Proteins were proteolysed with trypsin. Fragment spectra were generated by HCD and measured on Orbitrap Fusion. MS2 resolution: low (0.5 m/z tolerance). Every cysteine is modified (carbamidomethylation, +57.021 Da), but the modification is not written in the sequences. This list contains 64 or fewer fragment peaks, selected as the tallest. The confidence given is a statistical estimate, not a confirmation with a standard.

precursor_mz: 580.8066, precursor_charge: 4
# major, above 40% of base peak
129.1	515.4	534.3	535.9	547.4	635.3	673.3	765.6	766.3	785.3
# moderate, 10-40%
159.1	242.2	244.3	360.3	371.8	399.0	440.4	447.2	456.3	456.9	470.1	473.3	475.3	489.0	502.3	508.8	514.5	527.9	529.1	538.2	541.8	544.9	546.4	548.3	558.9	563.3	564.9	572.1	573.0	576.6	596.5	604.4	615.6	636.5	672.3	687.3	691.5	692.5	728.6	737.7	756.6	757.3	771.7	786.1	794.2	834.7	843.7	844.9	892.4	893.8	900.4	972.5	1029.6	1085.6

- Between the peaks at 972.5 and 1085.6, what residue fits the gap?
  For a gap of 113.1, the match is leucine or isoleucine (L/I), with residue mass 113.1.

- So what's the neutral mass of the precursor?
  Neutral mass: 2319.197 Da; formula: (m/z − 1.00728) × 4.

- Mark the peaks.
  447.2 y4 | 534.3 y5 +S | 635.3 y6 +T | 892.4 y9 +GTV | 475.3 y10^2 +G | 242.2 b2 +KL | 371.8 b6^2 | 972.5 b8 +TE | 1085.6 b9 +L | 794.2 b15^2 | 843.7 b16^2 +V | 129.1 y1-H2O | 456.3 a4 | 576.6 parent-H2O^4

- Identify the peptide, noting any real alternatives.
  * KLQNEETELKTGGGTVTSAQTK - high